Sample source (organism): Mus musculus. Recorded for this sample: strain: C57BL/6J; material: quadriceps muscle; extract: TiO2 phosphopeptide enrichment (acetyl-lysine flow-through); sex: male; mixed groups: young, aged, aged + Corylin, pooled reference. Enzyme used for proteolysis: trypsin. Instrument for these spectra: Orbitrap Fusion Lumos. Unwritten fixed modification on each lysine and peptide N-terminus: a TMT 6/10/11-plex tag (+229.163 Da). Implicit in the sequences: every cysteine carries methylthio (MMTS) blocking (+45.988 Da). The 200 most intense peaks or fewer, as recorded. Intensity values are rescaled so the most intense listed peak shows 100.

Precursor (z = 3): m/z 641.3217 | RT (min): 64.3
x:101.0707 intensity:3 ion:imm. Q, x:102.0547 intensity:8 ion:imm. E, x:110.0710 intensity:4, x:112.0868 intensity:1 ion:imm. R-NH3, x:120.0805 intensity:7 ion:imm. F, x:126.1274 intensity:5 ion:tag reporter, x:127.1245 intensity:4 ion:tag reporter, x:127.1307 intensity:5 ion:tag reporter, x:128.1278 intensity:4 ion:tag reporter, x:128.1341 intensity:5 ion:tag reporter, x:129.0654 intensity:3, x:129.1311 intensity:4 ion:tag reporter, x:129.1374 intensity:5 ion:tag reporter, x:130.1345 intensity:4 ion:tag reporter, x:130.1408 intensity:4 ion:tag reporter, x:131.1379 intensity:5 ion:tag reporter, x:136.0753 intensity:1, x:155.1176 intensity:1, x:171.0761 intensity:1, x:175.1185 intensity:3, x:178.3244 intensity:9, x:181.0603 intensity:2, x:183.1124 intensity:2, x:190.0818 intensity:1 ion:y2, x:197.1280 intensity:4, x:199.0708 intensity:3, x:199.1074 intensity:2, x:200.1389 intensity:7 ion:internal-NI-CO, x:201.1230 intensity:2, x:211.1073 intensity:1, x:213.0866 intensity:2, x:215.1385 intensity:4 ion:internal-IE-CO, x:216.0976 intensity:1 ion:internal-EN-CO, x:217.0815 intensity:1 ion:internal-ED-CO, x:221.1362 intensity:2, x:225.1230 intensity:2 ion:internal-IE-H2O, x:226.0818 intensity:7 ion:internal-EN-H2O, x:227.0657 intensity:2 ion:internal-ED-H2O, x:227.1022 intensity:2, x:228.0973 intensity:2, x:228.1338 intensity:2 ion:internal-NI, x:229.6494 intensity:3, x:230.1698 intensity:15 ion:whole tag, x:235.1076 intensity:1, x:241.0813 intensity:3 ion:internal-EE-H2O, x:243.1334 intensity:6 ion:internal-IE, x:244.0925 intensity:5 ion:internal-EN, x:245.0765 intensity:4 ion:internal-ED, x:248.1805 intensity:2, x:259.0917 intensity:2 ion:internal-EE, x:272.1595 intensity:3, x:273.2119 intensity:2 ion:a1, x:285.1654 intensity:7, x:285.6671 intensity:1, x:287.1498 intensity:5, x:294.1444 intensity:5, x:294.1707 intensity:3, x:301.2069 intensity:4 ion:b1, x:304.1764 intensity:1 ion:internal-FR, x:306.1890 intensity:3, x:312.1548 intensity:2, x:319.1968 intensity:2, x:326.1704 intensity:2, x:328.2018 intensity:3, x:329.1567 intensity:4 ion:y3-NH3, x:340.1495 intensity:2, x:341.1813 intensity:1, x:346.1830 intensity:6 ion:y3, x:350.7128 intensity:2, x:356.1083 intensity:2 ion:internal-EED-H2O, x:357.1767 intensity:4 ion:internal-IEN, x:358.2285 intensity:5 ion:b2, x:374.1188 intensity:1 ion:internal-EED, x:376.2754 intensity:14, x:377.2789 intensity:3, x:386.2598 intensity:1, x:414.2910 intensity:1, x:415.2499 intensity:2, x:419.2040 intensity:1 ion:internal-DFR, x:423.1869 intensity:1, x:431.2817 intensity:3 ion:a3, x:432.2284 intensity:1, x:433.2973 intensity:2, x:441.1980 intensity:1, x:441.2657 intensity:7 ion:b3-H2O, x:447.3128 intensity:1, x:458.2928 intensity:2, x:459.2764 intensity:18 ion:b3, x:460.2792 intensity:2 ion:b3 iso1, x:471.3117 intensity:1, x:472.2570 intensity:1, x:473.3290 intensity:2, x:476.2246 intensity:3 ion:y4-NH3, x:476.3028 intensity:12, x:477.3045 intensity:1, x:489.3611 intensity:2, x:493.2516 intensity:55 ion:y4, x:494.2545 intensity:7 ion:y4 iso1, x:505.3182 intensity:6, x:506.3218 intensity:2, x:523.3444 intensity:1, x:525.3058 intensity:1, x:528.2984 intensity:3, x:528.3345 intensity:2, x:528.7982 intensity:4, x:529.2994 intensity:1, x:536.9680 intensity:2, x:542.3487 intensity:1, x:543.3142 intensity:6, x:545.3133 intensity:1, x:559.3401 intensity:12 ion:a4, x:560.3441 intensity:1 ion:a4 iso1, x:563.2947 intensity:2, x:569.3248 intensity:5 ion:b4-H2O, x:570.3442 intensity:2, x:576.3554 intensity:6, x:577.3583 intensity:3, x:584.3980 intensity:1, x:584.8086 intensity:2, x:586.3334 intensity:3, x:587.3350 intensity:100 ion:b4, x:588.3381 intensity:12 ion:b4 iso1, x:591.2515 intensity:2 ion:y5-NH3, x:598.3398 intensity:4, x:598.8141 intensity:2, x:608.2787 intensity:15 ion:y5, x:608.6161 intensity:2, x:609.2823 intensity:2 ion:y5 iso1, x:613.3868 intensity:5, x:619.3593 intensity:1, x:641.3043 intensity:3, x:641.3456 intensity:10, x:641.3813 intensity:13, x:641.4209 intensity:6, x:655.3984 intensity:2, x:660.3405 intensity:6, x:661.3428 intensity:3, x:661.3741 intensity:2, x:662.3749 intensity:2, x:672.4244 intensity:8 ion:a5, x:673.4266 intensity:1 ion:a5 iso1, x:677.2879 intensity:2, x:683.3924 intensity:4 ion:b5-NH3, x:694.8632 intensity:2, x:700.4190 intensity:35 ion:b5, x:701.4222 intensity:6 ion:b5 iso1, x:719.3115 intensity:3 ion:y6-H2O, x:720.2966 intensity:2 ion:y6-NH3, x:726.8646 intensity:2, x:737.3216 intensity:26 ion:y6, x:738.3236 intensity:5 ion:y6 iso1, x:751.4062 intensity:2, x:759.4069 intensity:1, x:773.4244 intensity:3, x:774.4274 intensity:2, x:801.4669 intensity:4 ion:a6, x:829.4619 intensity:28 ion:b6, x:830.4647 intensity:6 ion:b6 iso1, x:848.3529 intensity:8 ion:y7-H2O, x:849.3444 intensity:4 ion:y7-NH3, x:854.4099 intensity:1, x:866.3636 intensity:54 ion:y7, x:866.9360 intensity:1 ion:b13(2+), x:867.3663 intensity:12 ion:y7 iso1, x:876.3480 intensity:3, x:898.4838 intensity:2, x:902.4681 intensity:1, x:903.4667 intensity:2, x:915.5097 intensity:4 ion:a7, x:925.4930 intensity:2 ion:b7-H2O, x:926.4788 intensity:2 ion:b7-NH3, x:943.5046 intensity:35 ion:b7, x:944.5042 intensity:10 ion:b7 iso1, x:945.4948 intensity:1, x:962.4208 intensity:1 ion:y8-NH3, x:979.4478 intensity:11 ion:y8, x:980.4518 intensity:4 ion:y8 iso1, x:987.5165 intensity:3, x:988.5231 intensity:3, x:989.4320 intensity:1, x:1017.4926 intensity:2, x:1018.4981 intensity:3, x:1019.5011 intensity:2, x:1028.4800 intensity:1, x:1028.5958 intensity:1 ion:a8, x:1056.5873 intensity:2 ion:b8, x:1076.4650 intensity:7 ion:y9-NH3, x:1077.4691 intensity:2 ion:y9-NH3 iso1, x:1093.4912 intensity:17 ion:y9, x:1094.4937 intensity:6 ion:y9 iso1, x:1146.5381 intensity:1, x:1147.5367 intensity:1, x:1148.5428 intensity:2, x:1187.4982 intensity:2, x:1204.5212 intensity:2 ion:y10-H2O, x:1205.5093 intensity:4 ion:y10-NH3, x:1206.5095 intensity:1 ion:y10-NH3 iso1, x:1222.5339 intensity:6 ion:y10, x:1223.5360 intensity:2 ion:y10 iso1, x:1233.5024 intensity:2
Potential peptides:
- AGTQIENIEEDFRNG - high, 99%
Calculated monoisotopic mass: 1920.9380 Da; Precursor error: +2.7 ppm; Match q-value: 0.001; Neutral mass: 1920.943 Da; Specificity: one end was not made by the enzyme; Order taken from the database: N14-G15